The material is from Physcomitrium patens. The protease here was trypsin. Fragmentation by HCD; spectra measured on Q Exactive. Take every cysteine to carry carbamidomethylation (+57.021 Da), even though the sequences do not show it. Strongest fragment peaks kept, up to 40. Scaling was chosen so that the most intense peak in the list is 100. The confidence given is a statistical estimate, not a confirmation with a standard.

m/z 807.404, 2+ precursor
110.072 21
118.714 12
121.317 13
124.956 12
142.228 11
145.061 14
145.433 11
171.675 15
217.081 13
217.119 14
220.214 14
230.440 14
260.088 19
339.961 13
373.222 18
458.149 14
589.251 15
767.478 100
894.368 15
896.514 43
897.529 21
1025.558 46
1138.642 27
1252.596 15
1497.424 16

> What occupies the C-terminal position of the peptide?
T = threonine.

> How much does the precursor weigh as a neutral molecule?
1612.793 Da, from (m/z − 1.00728) × 2.

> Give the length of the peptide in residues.
The peptide has 15 residues.

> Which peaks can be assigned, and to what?
b2 145.061
internal SE 217.081
y2 217.119
b3 260.088
y3 373.222
b5-18 458.149
b6 589.251
y7 767.478
y8 896.514
y9 1025.558
y10 1138.642

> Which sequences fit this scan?
* SGDSELEEPIAIRPT 99%

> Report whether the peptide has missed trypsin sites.
No.

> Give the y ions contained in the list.
y2, y3, y7, y8, y9 and y10.